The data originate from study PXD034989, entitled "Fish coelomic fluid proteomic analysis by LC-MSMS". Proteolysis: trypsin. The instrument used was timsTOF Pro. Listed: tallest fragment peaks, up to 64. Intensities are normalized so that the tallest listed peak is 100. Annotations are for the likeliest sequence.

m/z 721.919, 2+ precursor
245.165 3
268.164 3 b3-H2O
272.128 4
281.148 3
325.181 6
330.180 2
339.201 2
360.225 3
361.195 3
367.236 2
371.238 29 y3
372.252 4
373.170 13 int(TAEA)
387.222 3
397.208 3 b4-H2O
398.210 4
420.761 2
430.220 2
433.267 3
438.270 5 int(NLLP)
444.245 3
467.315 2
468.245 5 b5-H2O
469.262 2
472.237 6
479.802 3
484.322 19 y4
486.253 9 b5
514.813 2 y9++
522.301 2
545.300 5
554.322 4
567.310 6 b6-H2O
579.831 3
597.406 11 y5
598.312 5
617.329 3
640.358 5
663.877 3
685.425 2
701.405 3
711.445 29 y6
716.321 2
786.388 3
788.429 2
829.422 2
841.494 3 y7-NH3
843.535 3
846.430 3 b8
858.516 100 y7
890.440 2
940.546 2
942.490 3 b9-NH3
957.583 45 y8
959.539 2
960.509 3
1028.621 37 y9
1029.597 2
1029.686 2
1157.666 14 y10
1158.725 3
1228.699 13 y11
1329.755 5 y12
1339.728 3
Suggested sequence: LTAEAVFNLLPVR 99%
Theoretical neutral mass: 1441.8293 Da | Explained intensity: 73% | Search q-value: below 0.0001 | Measured neutral mass: 1441.823 Da | Residues the ladder does not order: P11-R13